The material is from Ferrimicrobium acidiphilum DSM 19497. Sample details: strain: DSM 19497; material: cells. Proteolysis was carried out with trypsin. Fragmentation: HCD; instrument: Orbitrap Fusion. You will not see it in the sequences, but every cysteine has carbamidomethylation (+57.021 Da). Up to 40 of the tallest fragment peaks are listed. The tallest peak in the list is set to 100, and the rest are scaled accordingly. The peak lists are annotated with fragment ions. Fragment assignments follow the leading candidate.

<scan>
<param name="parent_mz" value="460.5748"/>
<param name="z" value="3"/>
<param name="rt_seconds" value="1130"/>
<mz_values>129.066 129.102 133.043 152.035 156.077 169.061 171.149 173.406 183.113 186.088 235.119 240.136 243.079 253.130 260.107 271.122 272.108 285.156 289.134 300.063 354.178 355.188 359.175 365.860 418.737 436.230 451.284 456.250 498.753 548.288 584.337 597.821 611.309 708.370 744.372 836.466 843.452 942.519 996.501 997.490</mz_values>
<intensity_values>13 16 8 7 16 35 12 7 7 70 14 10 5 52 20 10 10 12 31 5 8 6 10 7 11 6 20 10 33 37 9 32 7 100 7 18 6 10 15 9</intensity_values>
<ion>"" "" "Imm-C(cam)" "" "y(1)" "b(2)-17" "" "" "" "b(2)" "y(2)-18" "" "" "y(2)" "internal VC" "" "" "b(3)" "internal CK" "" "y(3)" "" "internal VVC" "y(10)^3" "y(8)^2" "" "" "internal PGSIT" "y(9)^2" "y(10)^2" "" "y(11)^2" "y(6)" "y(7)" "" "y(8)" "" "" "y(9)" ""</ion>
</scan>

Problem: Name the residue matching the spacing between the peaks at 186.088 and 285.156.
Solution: Subtraction gives 99.068, which matches the residue mass of valine (V) (99.068).

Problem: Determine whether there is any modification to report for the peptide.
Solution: Modifications to report: none.

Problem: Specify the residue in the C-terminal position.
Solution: Histidine [H].

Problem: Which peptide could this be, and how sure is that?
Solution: GQVVCKPGSITPH, very high, 99%